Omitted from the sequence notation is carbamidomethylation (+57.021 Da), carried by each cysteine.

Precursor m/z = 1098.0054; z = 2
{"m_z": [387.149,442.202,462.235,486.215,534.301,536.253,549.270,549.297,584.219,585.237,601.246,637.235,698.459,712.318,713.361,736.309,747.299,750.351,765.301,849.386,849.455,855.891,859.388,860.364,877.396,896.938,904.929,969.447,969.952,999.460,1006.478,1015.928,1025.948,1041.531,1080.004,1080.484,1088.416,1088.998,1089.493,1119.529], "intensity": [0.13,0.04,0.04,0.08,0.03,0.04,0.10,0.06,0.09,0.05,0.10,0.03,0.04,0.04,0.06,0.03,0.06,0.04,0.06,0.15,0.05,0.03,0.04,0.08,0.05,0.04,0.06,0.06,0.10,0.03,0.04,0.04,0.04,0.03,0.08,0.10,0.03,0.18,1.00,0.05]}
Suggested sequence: QEEVDYLAQNGVHYSWEK, probability 0.99
PTMs: none
Formula: C98H139N25O33
Calculated monoisotopic mass: 2193.9967 Da
Cleavages seen: 10 of 17
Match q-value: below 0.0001
Ions assigned:
387.15	b3
462.24	y3
486.22	b4
549.27	y4
584.22	b5-NH3
601.25	b5
712.32	y5
849.39	y6
859.39	b7-H2O
860.36	b7-NH3
877.40	b7
904.93	y15++
969.45	y16++
969.95	y16++ M+1
1015.93	b17-H2O++
1089.00	precursor-H2O++
1089.49	precursor-NH3++
1119.53	y9

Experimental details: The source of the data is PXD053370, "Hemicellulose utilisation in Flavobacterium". Organism(s): Flavobacterium sp. F52. Recorded for this sample: strain: DSM2064 (UW101); material: whole cells; medium: minimal A medium with xyloglucan. The digesting enzyme was trypsin. Acquisition instrument: Orbitrap Fusion.